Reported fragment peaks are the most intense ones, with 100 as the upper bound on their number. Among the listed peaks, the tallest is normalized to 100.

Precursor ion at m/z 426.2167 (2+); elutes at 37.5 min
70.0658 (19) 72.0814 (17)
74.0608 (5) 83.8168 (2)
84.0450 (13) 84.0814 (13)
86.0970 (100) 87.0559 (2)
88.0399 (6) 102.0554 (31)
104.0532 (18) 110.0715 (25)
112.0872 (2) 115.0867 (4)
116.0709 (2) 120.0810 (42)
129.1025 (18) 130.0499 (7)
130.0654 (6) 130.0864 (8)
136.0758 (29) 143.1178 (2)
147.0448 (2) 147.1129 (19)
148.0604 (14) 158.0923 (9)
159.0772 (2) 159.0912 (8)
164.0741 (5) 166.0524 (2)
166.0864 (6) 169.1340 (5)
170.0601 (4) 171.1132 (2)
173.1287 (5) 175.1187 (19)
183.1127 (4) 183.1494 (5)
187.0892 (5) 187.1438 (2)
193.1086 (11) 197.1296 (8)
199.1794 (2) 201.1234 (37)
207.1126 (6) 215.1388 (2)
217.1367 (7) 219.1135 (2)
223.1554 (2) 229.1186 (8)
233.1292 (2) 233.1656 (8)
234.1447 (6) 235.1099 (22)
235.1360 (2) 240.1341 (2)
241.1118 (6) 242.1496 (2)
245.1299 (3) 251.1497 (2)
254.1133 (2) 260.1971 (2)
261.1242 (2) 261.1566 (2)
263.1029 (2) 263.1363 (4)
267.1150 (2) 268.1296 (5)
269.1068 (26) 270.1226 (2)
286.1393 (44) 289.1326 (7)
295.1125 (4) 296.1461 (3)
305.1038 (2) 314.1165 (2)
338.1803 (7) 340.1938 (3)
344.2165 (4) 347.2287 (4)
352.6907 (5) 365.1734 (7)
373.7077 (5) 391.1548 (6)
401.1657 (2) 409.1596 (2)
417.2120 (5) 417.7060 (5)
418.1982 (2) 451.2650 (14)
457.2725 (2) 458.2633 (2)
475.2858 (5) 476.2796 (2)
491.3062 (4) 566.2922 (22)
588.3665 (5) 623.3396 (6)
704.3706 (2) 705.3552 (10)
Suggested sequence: EVGDYLR (confidence 65%)
Peak identities: y1 +R (175.1187), y3 +YL (451.2650), y4 +D (566.2922), b2 +EV (229.1186), b3 +G (286.1393), b4 +D (401.1657), y1-NH3 (158.0923), y6-H2O (704.3706), y6-NH3 (705.3552), y6-H2O(2+) (352.6907), b3-H2O (268.1296), a1 (102.0554), a2 (201.1234), prec-H2O(2+) (417.2120), prec-NH3(2+) (417.7060), V immonium (72.0814), E-H2O immonium (84.0450), L/I immonium (86.0970), D immonium (88.0399), R-NH3 immonium (112.0872), Y immonium (136.0758)

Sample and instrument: Derived from Psylliodes chrysocephalus. The sample: material: whole body, adult females (pool of 4). Proteolysis was carried out with trypsin. Spectra were recorded on Q Exactive using HCD fragmentation.